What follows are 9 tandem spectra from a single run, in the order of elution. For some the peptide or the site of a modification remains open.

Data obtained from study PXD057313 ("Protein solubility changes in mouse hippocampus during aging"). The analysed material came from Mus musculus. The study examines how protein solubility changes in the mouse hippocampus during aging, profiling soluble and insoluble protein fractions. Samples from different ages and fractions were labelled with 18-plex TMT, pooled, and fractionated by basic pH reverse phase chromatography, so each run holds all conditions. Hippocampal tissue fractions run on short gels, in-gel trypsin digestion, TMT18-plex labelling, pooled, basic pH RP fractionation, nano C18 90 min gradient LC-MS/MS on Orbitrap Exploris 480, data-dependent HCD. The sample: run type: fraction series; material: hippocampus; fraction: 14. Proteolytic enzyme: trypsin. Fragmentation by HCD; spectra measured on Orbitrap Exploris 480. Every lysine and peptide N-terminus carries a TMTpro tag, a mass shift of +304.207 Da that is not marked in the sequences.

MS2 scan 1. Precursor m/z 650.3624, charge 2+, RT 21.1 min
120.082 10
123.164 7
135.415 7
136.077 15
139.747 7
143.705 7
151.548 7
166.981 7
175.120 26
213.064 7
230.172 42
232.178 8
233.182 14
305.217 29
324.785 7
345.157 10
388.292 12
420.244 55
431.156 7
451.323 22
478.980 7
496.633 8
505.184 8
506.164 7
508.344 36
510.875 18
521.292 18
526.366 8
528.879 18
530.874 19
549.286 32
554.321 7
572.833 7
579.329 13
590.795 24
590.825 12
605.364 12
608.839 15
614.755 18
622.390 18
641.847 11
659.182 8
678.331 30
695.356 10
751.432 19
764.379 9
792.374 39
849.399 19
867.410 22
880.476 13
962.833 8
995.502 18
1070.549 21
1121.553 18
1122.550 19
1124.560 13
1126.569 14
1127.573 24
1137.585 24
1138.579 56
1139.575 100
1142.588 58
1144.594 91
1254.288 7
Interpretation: DSGNNGK (0.30); or other (0.70)
Marked peaks:
451.323 y1
508.344 y2
622.390 y3
880.476 y6
420.244 b1
678.331 b4
792.374 b5
849.399 b6
605.364 y3-NH3
641.847 p-NH3++
305.217 whole tag

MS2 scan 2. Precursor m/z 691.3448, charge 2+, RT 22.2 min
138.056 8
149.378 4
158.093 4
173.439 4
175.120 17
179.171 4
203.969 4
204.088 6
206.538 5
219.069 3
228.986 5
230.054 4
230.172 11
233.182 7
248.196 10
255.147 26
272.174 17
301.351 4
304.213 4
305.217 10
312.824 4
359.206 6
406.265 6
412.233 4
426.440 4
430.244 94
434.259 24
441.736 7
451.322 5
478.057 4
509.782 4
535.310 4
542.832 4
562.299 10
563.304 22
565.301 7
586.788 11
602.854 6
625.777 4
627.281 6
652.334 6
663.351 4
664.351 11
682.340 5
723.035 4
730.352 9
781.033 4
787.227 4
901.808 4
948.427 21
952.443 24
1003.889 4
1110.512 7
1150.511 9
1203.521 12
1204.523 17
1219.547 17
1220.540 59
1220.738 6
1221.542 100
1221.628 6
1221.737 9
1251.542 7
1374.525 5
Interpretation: EMSQGDASPR (0.95)
Formula: C49[13C]7H93N15[15N]2O21S | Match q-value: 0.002 | Order not shown by the fragments: Q4-D6
Marked peaks:
175.120 y1
272.174 y2
359.206 y3
430.244 y4
730.352 y7
948.427 y9
434.259 b1
565.301 b2
652.334 b3
952.443 b6
1110.512 b8
158.093 y1-NH3
255.147 y2-NH3
412.233 y4-H2O
406.265 a1
682.340 p-H2O++
305.217 whole tag

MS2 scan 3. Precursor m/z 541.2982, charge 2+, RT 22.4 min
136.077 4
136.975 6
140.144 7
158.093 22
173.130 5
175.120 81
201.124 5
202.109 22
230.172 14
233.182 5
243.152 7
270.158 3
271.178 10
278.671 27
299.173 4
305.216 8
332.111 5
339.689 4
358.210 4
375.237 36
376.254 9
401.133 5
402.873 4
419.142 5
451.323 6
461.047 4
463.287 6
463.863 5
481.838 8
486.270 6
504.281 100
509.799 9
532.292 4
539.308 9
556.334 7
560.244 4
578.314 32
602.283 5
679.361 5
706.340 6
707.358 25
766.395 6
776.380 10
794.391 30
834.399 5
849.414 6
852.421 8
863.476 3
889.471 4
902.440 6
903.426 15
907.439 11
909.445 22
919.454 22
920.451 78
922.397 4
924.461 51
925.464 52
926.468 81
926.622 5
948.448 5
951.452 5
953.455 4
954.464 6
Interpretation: ASDESLR (0.90)
Formula: C38[13C]7H77N11[15N]2O17 | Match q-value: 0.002 | Order not shown by the fragments: none
Marked peaks:
175.120 y1
375.237 y3
504.281 y4
706.340 y6
376.254 b1
463.287 b2
578.314 b3
707.358 b4
794.391 b5
158.093 y1-NH3
271.178 y2-NH3
358.210 y3-NH3
486.270 y4-H2O
602.283 y5-NH3
776.380 b5-H2O
889.471 b6-H2O
679.361 a4
766.395 a5
532.292 p-H2O++
332.111 SDE internal
419.142 SDES internal
305.216 whole tag

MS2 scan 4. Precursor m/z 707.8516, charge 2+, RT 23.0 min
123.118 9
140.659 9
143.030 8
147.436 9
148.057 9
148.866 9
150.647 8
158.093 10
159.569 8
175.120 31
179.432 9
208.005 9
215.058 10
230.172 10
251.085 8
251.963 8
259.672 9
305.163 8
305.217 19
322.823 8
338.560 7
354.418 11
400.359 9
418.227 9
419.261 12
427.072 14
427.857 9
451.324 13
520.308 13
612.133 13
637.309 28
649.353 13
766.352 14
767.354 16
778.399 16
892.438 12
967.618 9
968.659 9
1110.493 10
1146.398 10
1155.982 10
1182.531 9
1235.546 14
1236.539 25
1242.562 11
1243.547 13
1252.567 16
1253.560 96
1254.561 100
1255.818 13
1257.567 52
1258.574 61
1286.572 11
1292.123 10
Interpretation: NTEENSNFR (0.90)
Formula: C52[13C]7H92N16[15N]2O22 | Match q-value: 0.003 | Order not shown by the fragments: S6-F8
Marked peaks:
175.120 y1
637.309 y5
766.352 y6
419.261 b1
520.308 b2
649.353 b3
778.399 b4
892.438 b5
158.093 y1-NH3
305.163 y2-NH3
305.217 whole tag

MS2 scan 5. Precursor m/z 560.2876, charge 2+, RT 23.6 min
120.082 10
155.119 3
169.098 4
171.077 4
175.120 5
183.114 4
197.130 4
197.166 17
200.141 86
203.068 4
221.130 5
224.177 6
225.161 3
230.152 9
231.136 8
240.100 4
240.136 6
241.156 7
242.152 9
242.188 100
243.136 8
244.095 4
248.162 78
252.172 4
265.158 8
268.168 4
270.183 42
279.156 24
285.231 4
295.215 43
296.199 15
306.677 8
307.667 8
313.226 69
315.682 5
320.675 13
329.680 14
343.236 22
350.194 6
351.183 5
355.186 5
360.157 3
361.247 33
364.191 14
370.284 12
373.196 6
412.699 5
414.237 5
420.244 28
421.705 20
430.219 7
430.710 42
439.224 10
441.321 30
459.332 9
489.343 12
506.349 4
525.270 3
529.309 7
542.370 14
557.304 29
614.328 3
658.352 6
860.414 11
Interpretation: DHTSDQL (0.30); or other (0.70)
Marked peaks:
420.244 b1
557.304 b2
658.352 b3
373.196 b4++
860.414 b5
430.710 b5++
242.152 y2-H2O
243.136 y2-NH3
364.191 b4-H2O++
421.705 b5-H2O++
529.309 a2

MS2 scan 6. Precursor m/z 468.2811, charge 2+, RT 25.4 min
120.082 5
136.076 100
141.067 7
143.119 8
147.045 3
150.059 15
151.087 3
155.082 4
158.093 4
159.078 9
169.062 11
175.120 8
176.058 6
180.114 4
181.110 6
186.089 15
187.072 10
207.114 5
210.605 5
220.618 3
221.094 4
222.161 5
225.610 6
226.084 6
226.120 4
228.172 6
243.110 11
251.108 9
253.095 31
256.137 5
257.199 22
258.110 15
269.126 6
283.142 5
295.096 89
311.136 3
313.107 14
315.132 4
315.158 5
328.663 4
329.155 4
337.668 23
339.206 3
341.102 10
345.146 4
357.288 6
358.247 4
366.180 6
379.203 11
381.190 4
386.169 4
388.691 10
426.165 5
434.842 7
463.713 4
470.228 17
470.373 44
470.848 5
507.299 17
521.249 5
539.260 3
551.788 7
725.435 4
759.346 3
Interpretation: no reliable match

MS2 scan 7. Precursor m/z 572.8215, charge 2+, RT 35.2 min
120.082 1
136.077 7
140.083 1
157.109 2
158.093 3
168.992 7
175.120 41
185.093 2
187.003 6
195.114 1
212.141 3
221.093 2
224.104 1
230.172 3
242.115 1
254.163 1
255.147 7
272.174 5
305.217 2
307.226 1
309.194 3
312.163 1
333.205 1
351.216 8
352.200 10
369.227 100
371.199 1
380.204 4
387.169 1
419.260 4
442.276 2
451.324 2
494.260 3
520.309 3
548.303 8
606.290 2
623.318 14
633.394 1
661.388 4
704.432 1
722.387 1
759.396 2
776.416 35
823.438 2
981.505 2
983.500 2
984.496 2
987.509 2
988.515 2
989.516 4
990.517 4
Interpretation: NEIDPPR (0.85); or other (0.15)
Formula: C43[13C]7H82N12[15N]2O16 | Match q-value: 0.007 | Order not shown by the fragments: none
Marked peaks:
175.120 y1
272.174 y2
369.227 y3
419.260 b1
548.303 b2
661.388 b3
776.416 b4
157.109 y1-H2O
158.093 y1-NH3
254.163 y2-H2O
255.147 y2-NH3
351.216 y3-H2O
352.200 y3-NH3
759.396 b4-NH3
520.309 a2
633.394 a3
195.114 PP internal
305.217 whole tag

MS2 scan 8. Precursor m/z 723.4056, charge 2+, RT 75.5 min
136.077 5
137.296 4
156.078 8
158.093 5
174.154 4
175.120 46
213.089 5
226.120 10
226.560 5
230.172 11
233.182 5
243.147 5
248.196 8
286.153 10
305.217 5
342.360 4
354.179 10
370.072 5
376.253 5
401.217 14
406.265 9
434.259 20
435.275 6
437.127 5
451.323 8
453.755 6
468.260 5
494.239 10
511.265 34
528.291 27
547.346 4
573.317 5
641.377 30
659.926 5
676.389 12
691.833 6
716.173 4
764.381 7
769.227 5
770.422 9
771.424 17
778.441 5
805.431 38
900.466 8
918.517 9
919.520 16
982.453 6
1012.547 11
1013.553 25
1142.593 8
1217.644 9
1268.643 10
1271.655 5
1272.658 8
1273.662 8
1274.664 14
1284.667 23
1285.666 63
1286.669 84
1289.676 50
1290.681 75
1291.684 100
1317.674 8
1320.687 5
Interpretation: ELEEIPQQR (0.90)
Formula: C56[13C]7H105N15[15N]2O21 | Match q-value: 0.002 | Order not shown by the fragments: P6-Q8
Marked peaks:
175.120 y1
528.291 y4
641.377 y5
770.422 y6
1012.547 y8
434.259 b1
547.346 b2
676.389 b3
805.431 b4
918.517 b5
158.093 y1-NH3
286.153 y2-NH3
511.265 y4-NH3
406.265 a1
354.179 PQQ internal
305.217 whole tag

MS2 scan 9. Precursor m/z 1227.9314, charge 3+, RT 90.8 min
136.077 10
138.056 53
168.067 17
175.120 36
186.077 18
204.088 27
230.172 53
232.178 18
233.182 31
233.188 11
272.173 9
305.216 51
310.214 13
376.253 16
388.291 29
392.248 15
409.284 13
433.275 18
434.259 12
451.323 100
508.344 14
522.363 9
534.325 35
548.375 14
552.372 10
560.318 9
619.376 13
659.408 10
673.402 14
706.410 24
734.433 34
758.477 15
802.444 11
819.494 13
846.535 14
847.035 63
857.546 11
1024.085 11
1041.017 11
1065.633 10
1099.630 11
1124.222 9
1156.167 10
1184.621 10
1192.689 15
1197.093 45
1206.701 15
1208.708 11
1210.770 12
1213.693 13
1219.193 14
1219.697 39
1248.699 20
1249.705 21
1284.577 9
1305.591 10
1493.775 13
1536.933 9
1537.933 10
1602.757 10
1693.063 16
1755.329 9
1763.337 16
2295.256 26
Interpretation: GATPAEDDEDKDIDLFGSDEEEEDK (0.60); or other (0.40)
Marked peaks:
451.323 y1
1284.577 y8
433.275 b2
534.325 b3
1305.591 b10
1041.017 b14++
305.216 whole tag